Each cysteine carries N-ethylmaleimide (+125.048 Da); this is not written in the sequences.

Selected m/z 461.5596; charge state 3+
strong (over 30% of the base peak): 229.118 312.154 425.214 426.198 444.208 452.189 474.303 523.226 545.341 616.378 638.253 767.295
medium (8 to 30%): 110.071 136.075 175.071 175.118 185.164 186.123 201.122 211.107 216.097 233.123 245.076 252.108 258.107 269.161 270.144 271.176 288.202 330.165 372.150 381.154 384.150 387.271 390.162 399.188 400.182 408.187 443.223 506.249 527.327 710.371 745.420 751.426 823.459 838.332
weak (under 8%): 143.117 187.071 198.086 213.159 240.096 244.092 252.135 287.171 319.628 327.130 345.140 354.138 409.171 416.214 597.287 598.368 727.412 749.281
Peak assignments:
m/z 110.071: Imm-H
m/z 175.118: y1
m/z 185.164: VL-CO internal
m/z 187.071: AD internal
m/z 213.159: VL internal
m/z 216.097: NE-CO internal
m/z 244.092: NE internal
m/z 245.076: DE internal
m/z 252.108: b2
m/z 258.107: AAD internal
m/z 271.176: y2-NH3
m/z 288.202: y2
m/z 319.628: b6(2+)
m/z 381.154: b3
m/z 384.150: b7(2+)
m/z 387.271: y3
m/z 452.189: b4
m/z 474.303: y4
m/z 523.226: b5
m/z 527.327: y5-H2O
m/z 545.341: y5
m/z 598.368: y6-H2O
m/z 616.378: y6
m/z 638.253: b6
m/z 727.412: y7-H2O
m/z 745.420: y7
m/z 749.281: b7-H2O
m/z 767.295: b7
m/z 838.332: b8
Candidates:
  HNEAADEAASVLR - 99%
Modified residues: none | Intensity explained: 56% | Backbone bonds with an ion: 11 of 12 | From protein: Uncharacterized protein (FGENESH: predicted gene_2.365, A0A0K3C9Z1) | Precursor neutral mass: 1381.657 Da | Order not shown by the fragments: H1-N2

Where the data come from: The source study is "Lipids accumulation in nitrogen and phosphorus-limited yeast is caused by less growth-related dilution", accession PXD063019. Organisms in this study: Yarrowia lipolytica and Rhodotorula toruloides. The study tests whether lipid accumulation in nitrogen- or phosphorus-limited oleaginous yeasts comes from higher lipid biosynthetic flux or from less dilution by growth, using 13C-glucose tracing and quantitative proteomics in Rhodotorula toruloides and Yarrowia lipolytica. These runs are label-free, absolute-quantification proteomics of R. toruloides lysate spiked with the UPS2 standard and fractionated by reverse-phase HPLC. Sample details: strain: IFO0880; material: cells; method: label-free data-dependent acquisition, Orbitrap Fusion Lumos. Digestion: trypsin. Tandem mass spectra were obtained by HCD.